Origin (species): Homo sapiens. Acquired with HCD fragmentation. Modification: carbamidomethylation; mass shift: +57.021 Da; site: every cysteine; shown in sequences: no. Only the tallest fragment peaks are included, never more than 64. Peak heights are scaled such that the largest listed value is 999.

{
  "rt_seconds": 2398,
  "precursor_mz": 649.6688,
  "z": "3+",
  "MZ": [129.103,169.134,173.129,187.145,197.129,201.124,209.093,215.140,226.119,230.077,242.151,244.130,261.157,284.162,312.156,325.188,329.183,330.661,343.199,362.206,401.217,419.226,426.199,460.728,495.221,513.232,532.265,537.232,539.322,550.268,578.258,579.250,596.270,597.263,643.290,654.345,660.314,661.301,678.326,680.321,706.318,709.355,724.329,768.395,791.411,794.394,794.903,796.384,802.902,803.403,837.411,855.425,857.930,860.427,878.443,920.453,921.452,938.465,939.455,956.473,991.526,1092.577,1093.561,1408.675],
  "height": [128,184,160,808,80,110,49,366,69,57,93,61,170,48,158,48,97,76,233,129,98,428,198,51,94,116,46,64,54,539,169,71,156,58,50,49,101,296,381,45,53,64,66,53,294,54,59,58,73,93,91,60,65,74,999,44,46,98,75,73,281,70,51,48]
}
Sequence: TLQPVDNSTISLQMGTNK [99%]
PTMs: none
Monoisotopic mass: 1945.9779 Da
Mass error: +3.4 ppm
Cleavages seen: 14 of 17
Annotation: [(129.103, "y1-H2O"), (173.129, "internal-IS-CO"), (187.145, "a2"), (197.129, "b2-H2O"), (201.124, "internal-IS"), (215.140, "b2"), (226.119, "internal-QP"), (230.077, "internal-DN"), (242.151, "internal-LQ"), (244.130, "y2-NH3"), (261.157, "y2"), (312.156, "internal-PVD"), (325.188, "b3-H2O"), (329.183, "internal-SLQ"), (330.661, "y6-H2O^2"), (343.199, "b3"), (362.206, "y3"), (401.217, "y4-H2O"), (419.226, "y4"), (426.199, "internal-PVDN"), (513.232, "internal-PVDNS"), (539.322, "b5"), (550.268, "y5"), (654.345, "b6"), (660.314, "y6-H2O"), (661.301, "y6-NH3"), (678.326, "y6"), (768.395, "b7"), (791.411, "y7"), (794.394, "y15-NH3^2"), (794.903, "y15-NH3^2 iso1"), (802.902, "y15^2"), (803.403, "y15^2 iso1"), (837.411, "b8-H2O"), (855.425, "b8"), (857.930, "y16-H2O^2"), (860.427, "y8-H2O"), (878.443, "y8"), (938.465, "b9-H2O"), (956.473, "b9"), (991.526, "y9"), (1092.577, "y10"), (1408.675, "y13")]